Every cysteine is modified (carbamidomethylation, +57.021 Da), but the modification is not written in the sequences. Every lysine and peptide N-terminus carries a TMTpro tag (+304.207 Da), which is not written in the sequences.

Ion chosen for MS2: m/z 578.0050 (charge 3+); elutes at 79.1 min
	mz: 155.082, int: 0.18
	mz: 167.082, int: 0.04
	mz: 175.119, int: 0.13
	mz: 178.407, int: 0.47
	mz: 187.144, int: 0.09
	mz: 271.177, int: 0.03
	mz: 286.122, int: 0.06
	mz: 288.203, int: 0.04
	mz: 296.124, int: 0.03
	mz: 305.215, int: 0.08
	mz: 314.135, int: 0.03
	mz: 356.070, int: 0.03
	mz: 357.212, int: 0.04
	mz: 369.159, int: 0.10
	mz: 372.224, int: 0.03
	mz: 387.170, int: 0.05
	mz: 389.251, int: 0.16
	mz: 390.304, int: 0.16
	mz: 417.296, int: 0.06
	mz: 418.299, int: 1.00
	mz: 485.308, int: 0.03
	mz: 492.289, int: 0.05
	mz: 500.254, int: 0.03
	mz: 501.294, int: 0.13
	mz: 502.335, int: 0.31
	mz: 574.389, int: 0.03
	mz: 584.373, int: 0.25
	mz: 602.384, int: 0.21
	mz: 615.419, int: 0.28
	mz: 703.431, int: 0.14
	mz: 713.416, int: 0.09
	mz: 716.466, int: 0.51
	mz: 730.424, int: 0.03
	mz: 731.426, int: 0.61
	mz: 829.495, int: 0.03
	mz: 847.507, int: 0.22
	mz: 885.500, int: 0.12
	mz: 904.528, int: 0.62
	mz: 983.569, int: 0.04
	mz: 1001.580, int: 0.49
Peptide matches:
#1 LPSEPGMTLLTIR | firm, 99%
PTMs: only the fixed ones | Chemical formula: C71[13C]7H135N17[15N]2O22S | Matched intensity: 88% | Bonds covered: 11 of 12 | Source protein: Axin interactor, dorsalization-associated protein (AIDA, Q96BJ3) | Position in protein: 160-172 | Species: Homo sapiens | Residues the ladder does not order: P2-S3
Ion assignments:
	mz: 155.082, int: 0.18 int PG
	mz: 167.082, int: 0.04 n/a
	mz: 175.119, int: 0.13 y1
	mz: 178.407, int: 0.47 n/a
	mz: 187.144, int: 0.09 n/a
	mz: 271.177, int: 0.03 y2-NH3
	mz: 286.122, int: 0.06 int PGM
	mz: 288.203, int: 0.04 y2
	mz: 296.124, int: 0.03 int PSE-H2O
	mz: 305.215, int: 0.08 whole tag
	mz: 314.135, int: 0.03 int PSE
	mz: 356.070, int: 0.03 n/a
	mz: 357.212, int: 0.04 n/a
	mz: 369.159, int: 0.10 n/a
	mz: 372.224, int: 0.03 y3-NH3
	mz: 387.170, int: 0.05 int PGMT
	mz: 389.251, int: 0.16 y3
	mz: 390.304, int: 0.16 a1
	mz: 417.296, int: 0.06 n/a
	mz: 418.299, int: 1.00 b1
	mz: 485.308, int: 0.03 y4-NH3
	mz: 492.289, int: 0.05 y9-H2O^2+
	mz: 500.254, int: 0.03 int PGMTL
	mz: 501.294, int: 0.13 y9^2+
	mz: 502.335, int: 0.31 y4
	mz: 574.389, int: 0.03 a3
	mz: 584.373, int: 0.25 b3-H2O
	mz: 602.384, int: 0.21 b3
	mz: 615.419, int: 0.28 y5
	mz: 703.431, int: 0.14 a4
	mz: 713.416, int: 0.09 b4-H2O
	mz: 716.466, int: 0.51 y6
	mz: 730.424, int: 0.03 n/a
	mz: 731.426, int: 0.61 b4
	mz: 829.495, int: 0.03 y7-H2O
	mz: 847.507, int: 0.22 y7
	mz: 885.500, int: 0.12 b6
	mz: 904.528, int: 0.62 y8
	mz: 983.569, int: 0.04 y9-H2O
	mz: 1001.580, int: 0.49 y9

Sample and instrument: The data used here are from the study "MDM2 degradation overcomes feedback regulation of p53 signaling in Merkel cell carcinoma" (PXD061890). Species sampled: Homo sapiens. The proteins underwent trypsin digestion. Acquired on Orbitrap Fusion Lumos with HCD.